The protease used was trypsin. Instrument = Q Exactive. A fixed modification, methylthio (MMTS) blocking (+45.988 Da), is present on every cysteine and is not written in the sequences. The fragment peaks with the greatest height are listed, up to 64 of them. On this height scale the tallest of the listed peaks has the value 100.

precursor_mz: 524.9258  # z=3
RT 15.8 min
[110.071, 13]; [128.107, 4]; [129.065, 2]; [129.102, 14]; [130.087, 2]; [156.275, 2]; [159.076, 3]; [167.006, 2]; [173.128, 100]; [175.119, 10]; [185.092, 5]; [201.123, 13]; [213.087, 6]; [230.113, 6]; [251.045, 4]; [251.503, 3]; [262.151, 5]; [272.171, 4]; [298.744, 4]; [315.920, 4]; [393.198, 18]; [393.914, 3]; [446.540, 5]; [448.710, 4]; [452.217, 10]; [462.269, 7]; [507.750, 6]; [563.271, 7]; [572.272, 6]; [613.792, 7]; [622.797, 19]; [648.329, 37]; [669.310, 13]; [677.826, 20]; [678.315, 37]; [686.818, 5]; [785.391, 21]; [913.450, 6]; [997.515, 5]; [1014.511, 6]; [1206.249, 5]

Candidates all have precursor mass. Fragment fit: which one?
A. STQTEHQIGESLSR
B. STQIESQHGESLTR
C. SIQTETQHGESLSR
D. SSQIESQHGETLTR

C, sequence SIQTETQHGESLSR.

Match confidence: almost certain, 99%
Peak identities:
ion	m/z
y1	175.119
y2	262.151
y4	462.269
y6	648.329
y7	785.391
y7++	393.198
y8	913.450
y9++	507.750
y10++	572.272
y11++	622.797
y12++	686.818
b2	201.123
y8-NH3++	448.710
y10-H2O++	563.271
y11-H2O++	613.792
y12-H2O++	677.826
y12-NH3++	678.315
a2	173.128
int. QT	230.113
H immonium	110.071